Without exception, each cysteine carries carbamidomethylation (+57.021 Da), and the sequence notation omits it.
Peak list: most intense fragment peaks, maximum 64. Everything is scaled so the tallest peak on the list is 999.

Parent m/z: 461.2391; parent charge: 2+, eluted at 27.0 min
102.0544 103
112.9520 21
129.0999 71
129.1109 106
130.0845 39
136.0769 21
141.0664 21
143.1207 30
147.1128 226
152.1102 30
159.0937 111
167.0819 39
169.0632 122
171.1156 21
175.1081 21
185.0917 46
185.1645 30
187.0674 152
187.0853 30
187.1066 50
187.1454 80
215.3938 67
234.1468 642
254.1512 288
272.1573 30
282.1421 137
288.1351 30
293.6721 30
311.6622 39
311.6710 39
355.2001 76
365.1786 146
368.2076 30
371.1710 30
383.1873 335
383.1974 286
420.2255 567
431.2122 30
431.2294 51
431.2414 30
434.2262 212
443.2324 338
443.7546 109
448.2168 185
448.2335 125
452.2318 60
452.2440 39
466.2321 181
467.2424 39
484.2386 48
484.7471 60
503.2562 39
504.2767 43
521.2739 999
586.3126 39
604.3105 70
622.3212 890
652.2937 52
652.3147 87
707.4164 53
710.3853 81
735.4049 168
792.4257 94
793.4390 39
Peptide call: EGLTTWSK, 99%
Modified residues: none | Chemical formula: C41H64N10O14 | Share of listed intensity explained: 59% | Neutral mass: 920.464 Da | Order not fixed by the main ion series: none
Assignments: 521.2739 y4; 622.3212 y5; 234.1468 y2; 420.2255 y3; 383.1974 b4-18; 147.1128 y1; 735.4049 y6; 282.1421 b3-18; 169.0632 b2-18; 159.0937 immonium W; 102.0544 a1; 792.4257 y7; 129.0999 y1-18; 604.3105 y5-18; 452.2318 p-18^2; 484.2386 b5-18; 130.0845 y1-17; 311.6622 y5^2; 503.2562 y4-18; 793.4390 y7 13C; 143.1207 int. GL-28; 272.1573 a3; 288.1351 int. TW; 368.2076 y6^2; 171.1156 int. GL

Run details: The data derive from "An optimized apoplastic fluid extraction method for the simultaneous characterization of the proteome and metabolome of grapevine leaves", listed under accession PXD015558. The sample material stems from Vitis vinifera. Conditions of this sample: material: leaf apoplastic fluid; extract: apoplastic proteins, methanol/ammonium acetate precipitated, in-gel trypsin digest. The peptides come from proteins digested with trypsin. MS used: TripleTOF 6600.